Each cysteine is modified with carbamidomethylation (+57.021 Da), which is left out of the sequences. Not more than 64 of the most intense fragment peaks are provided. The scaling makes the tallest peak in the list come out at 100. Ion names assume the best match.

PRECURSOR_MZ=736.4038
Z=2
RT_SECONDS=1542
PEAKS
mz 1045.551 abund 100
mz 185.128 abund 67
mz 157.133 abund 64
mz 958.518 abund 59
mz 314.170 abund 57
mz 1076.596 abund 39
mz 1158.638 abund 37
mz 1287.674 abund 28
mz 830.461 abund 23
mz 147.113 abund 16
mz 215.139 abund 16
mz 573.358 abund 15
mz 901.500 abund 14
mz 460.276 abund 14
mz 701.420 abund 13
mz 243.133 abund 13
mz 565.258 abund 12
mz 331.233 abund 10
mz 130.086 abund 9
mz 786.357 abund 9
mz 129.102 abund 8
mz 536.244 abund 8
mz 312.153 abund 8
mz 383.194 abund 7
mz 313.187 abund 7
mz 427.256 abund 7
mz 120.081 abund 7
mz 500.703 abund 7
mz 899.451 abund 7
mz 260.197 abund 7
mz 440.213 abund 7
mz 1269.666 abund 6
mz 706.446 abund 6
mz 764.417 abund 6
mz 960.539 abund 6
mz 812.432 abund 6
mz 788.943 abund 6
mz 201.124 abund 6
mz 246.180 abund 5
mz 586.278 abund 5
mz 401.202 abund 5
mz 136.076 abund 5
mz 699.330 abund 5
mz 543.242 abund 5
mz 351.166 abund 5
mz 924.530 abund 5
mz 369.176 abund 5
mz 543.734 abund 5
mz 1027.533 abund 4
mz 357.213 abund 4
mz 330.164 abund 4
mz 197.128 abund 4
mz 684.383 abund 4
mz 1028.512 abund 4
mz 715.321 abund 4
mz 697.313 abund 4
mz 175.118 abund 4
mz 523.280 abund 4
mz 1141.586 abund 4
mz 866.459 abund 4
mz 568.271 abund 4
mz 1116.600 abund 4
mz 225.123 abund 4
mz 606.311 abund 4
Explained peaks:
1045.551,y10
185.128,b2
157.133,a2
958.518,y9
314.170,b3
1158.638,y11
1287.674,y12
830.461,y7
147.113,y1
215.139,int IQ(deam)-CO
573.358,y5
901.500,y8
460.276,y4
701.420,y6
243.133,int IQ(deam)
331.233,y3
130.086,y1-NH3
129.102,y1-H2O
312.153,int Q(deam)LS-H2O
427.256,b4
899.451,b9
260.197,y2
1269.666,y12-H2O
201.124,int LS
1027.533,y10-H2O
330.164,int Q(deam)LS
523.280,y10²⁺
ID: AIQ(deam)LSGAEQLEALK (high)
PTMs: deamidation on Q3 | Chemical formula: C64H110N16O23 | Precursor error: +0.0 ppm | Intensity explained: 73% | Bonds covered: 12 of 13 | Species: Homo sapiens

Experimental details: The sample originates from Homo sapiens. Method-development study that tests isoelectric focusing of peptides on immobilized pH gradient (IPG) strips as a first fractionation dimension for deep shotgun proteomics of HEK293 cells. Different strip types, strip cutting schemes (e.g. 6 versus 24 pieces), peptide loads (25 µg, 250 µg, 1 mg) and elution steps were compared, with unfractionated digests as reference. Experimental condition: run type: fraction series; strain: HEK293; material: cells; fraction: 09. The peptides come from proteins digested with trypsin. MS/MS fragmentation: HCD.